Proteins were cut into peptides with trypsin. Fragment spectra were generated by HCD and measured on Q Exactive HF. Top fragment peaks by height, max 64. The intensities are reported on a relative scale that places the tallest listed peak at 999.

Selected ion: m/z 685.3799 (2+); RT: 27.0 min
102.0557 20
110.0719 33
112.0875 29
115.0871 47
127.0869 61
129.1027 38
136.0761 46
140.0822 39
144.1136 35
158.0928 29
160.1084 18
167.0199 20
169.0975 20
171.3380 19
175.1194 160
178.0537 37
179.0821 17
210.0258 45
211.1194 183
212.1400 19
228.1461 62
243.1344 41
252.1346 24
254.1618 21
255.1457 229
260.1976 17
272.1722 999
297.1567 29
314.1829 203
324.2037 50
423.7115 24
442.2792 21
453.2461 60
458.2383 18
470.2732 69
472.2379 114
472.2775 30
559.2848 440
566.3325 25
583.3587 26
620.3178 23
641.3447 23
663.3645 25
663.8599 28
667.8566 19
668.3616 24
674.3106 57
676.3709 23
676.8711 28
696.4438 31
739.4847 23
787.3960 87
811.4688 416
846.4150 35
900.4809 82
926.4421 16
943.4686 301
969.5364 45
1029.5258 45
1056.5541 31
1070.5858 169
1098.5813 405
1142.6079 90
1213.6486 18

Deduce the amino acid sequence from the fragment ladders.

The precursor is at m/z 685.3799, its charge is 2+, and its neutral mass is 1368.745 Da.

y ions, from the C-terminus, starting at water plus a proton (19.018):
y1 175.1194: +156.1016 = R
y2 272.1722: +97.0528 = P
y? 458.2383: +186.0661 = possibly W, or A + D, or E + G
y? 559.2848: +101.0465 = T
y? 674.3106: +115.0258 = D
y? 787.3960: +113.0854 = L/I
y? 900.4809: +113.0849 = L/I
y? 1029.5258: +129.0449 = E
y? 1142.6079: +113.0821 = L/I
From the last y ion to the whole peptide (MH+): 227.14 = possibly A + R, or K + V, or L/I + N, or Q + V

Stepping through the b ions from the N-terminus, beginning from a proton (1.007):
b2 228.1461: +227.1388 = possibly A + R, or L/I + N, or Q + V
b4 470.2732: +242.1271 = possibly E + L/I, or K + N
b5 583.3587: +113.0855 = L/I
b6 696.4438: +113.0851 = L/I
b7 811.4688: +115.0250 = D
b9 969.5364: +158.0676 = possibly A + S, or G + T
b10 1098.5813: +129.0449 = E
What remains between the final b ion and the whole peptide (MH+, less water)? 253.16 = possibly P + R

Given the precursor mass, the b ion at 969.5364 and the y ion at 458.2383 break bonds that are 57.01 apart: G

So far the sequence reads <gap 227.1388>LELLDTGEPR, with masses in place of the unread parts. Leu and Ile weigh the same, so both are written L.

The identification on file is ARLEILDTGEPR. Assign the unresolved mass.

227.1388 Da is AR, whose residues add up to 227.138.
Total: 1368.736 Da calculated, 1368.745 Da from the precursor.

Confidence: 99%
Fragment matches: 272.1722 y2; 559.2848 y5; 811.4688 b7; 1098.5813 b10; 255.1457 y2-NH3; 211.1194 b2-NH3; 1070.5858 a10; 175.1194 y1; 1142.6079 y10; 787.3960 y7; 900.4809 y8; 470.2732 b4; 228.1461 b2; 453.2461 b4-NH3; 674.3106 y6; 324.2037 b3-NH3; 1029.5258 y9; 969.5364 b9; 243.1344 internal LE; 696.4438 b6; 158.0928 y1-NH3; 112.0875 imm. R-NH3; 676.8711 prec-H2O++ 13C; 583.3587 b5; 566.3325 b5-NH3; 641.3447 y11-NH3++; 676.3709 prec-H2O++; 254.1618 y2-H2O; 442.2792 a4; 102.0557 imm. E; 458.2383 y4